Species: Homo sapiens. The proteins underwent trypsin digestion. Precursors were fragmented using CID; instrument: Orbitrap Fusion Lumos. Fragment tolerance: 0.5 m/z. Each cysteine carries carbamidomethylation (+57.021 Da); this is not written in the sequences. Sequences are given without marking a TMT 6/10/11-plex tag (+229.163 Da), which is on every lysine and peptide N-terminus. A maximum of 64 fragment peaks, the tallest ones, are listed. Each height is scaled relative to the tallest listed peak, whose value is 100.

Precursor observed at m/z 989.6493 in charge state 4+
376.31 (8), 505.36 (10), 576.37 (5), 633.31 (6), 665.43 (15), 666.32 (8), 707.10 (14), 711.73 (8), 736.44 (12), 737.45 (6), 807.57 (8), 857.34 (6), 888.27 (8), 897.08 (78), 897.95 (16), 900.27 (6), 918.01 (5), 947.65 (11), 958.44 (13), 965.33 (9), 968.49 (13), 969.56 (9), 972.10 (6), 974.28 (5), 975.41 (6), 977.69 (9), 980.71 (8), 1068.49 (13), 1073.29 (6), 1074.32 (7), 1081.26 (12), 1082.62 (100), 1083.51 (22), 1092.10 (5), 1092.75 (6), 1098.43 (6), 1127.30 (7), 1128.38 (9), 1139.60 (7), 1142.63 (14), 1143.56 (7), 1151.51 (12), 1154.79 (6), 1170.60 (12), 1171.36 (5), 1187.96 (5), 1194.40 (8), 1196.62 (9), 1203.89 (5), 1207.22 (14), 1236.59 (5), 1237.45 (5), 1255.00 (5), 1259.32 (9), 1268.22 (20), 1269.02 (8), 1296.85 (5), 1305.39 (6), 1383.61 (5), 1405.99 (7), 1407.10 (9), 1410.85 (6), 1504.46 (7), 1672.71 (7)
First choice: CSNGCCIDSFLECDDTPNCPDASDEAACEK (confidence 90%)
Modified residues: only the fixed ones | Calculated monoisotopic mass: 3954.5823 Da | Mass error: -3.6 ppm | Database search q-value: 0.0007 | Observed mass: 3954.568 Da | Order taken from the database: C1-C6, I7-D8, S9-L11, C13-D15, P17-N18, P20-E25
Explained peaks:
376.31 8 y(1)
505.36 10 y(2)
576.37 5 ?
633.31 6 ?
665.43 15 y(3)
666.32 8 y(3) 13C
707.10 14 ?
711.73 8 y(11)(2+)
736.44 12 y(4)
737.45 6 y(4) 13C
807.57 8 y(5)
857.34 6 ?
888.27 8 ?
897.08 78 y(14)(2+)
897.95 16 ?
900.27 6 ?
918.01 5 ?
947.65 11 y(15)(2+)
958.44 13 ?
965.33 9 ?
968.49 13 b(6)
969.56 9 b(6) 13C
972.10 6 ?
974.28 5 ?
975.41 6 ?
977.69 9 ?
980.71 8 ?
1068.49 13 ?
1073.29 6 ?
1074.32 7 ?
1081.26 12 ?
1082.62 100 b(16)(2+)
1083.51 22 ?
1092.10 5 ?
1092.75 6 ?
1098.43 6 ?
1127.30 7 ?
1128.38 9 ?
1139.60 7 ?
1142.63 14 y(18)(2+)
1143.56 7 ?
1151.51 12 ?
1154.79 6 ?
1170.60 12 ?
1171.36 5 ?
1187.96 5 b(18)(2+)
1194.40 8 ?
1196.62 9 b(8)
1203.89 5 ?
1207.22 14 y(19)(2+)
1236.59 5 ?
1237.45 5 ?
1255.00 5 ?
1259.32 9 b(19)-18(2+)
1268.22 20 b(19)(2+)
1269.02 8 ?
1296.85 5 ?
1305.39 6 ?
1383.61 5 ?
1405.99 7 ?
1407.10 9 ?
1410.85 6 ?
1504.46 7 ?
1672.71 7 b(12)